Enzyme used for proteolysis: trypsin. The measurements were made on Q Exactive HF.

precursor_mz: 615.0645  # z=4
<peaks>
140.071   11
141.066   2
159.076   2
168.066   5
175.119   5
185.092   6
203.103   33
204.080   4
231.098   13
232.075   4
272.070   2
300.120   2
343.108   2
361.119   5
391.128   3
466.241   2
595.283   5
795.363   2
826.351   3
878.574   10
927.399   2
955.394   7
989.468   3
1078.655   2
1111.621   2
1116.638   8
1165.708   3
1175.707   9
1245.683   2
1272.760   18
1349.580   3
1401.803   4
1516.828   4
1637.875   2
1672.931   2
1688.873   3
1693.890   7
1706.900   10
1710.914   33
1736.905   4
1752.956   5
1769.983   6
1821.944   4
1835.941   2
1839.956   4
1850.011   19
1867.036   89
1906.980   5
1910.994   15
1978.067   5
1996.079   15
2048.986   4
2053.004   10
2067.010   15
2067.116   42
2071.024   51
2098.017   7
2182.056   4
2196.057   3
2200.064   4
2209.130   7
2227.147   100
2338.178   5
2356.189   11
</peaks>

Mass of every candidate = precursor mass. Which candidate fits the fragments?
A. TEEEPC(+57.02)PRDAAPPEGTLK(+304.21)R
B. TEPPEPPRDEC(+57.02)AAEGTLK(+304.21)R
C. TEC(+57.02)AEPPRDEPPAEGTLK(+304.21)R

Answer: C
Ion types: b and y; matched: 6 for A, 6 for B and 16 for C.

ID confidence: very high, 99%
Fragment assignments: y17 = 2227.147 | y14 = 1867.036 | y16 = 2067.116 | a2 = 203.103 | y14-NH3 = 1850.011 | y9 = 1272.760 | y15 = 1996.079 | b2 = 231.098 | y18 = 2356.189 | y5 = 878.574 | y8 = 1175.707 | y17-H2O = 2209.130 | y13 = 1769.983 | y15-H2O = 1978.067 | y18-H2O = 2338.178 | internal-PPRDE = 595.283 | internal-EC(+57.02)A = 361.119 | y1 = 175.119 | y13-NH3 = 1752.956 | internal-C(+57.02)A-CO = 204.080 | internal-C(+57.02)A = 232.075 | y10 = 1401.803 | y11 = 1516.828 | b3 = 391.128 | internal-GT-H2O = 141.066 | internal-EC(+57.02)A-H2O = 343.108 | internal-PPRD = 466.241 | y7 = 1078.655 | y12 = 1672.931 | internal-GT = 159.076